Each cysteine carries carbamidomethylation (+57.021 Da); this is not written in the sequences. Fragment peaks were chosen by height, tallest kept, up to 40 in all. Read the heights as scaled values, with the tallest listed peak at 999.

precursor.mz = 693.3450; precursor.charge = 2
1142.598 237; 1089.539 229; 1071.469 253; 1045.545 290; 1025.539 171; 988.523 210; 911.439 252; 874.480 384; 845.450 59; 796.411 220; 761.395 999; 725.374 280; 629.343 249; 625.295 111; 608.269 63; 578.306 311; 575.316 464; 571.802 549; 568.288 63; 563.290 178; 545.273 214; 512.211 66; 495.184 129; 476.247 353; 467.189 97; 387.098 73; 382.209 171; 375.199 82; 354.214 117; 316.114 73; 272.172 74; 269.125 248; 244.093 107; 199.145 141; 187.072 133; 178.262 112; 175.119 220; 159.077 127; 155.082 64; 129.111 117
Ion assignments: 761.40 is y6+ | 571.80 is y10++ | 575.32 is y5+ | 874.48 is y7+ | 476.25 is y4+ | 1045.55 is y9+ | 269.13 is internal PGN | 1142.60 is y10+ | 175.12 is y1+ | 988.52 is y8+ | 563.29 is y10-NH3++ | 382.21 is internal PGNL | 495.18 is b6-NH3+ | 625.30 is b7+ | 244.09 is b3+ | 375.20 is y3+ | 512.21 is b6+ | 155.08 is internal PG | 608.27 is b7-NH3+ | 568.29 is internal PGNLW
Match: AGDPGNLWVTAER (0.99)
Formula: C60H92N18O20 | Monoisotopic mass: 1384.6735 Da | Precursor mass error: +1.4 ppm | Intensity explained: 60% | Bonds covered: 9 of 12 | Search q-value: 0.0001 | From protein: biotin--[biotin carboxyl-carrier protein] ligase (birA, Q2K9R8) | Position in protein: 35-47 | Protein's organism: Rhizobium etli | Observed mass: 1384.675 Da | Order not fixed by the main ion series: A1-D3, A11-E12
Probably co-isolated: DAECDAFGFQAR, charge 2, m/z 693.79; its peaks: 187.07 is b2+ | 316.11 is b3+ | 578.31 is y5+ | 725.37 is y6+ | 796.41 is y7+ | 911.44 is y8+ | 1071.47 is y9+

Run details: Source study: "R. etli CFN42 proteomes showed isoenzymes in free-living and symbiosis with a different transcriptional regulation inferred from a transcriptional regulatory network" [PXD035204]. Organism of origin: Rhizobium etli CFN 42. Sample conditions: strain: CFN42; material: free-living cells; setting: free-living culture; time: 6 h growth; medium: minimal medium with ammonium chloride and succinate. The sample was digested using trypsin. Instrument: LTQ (fragmentation by HCD).